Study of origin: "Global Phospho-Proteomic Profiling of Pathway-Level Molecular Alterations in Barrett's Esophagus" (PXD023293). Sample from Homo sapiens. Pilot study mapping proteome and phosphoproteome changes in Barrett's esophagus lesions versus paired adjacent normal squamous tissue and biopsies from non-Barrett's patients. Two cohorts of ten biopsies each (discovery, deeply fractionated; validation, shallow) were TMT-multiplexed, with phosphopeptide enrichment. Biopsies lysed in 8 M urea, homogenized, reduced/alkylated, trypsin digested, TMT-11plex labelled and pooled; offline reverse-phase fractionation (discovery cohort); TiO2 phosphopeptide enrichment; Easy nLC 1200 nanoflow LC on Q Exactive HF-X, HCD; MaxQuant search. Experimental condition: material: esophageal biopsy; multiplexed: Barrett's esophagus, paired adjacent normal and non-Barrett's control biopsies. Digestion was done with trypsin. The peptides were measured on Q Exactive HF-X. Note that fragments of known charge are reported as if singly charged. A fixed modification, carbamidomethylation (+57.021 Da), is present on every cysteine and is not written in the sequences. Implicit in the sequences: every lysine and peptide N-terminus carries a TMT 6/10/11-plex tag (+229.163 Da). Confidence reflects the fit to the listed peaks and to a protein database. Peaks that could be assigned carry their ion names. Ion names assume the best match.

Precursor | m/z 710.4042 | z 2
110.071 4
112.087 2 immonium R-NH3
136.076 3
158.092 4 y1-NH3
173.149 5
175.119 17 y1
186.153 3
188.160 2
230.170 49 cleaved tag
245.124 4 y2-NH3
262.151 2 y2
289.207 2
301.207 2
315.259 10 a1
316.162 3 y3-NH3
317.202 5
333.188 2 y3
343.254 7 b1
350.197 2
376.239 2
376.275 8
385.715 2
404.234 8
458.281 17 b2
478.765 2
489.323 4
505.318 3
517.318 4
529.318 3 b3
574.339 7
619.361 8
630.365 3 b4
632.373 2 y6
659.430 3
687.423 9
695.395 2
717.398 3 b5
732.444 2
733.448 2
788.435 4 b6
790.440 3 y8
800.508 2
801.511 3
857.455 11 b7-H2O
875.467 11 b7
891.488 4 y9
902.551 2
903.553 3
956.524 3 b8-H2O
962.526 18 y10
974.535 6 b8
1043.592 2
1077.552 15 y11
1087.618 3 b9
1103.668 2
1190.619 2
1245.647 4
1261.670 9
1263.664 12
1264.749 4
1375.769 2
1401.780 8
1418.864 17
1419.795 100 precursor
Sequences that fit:
1) IDATSASVLASR [0.99]
Mods: only the fixed ones
Cleavages seen: 11 of 11
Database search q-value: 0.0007
Source protein: Protein disulfide-isomerase A4 (PDIA4, P13667)
Residues: 120-131
Organism: Homo sapiens
Observed mass: 1418.794 Da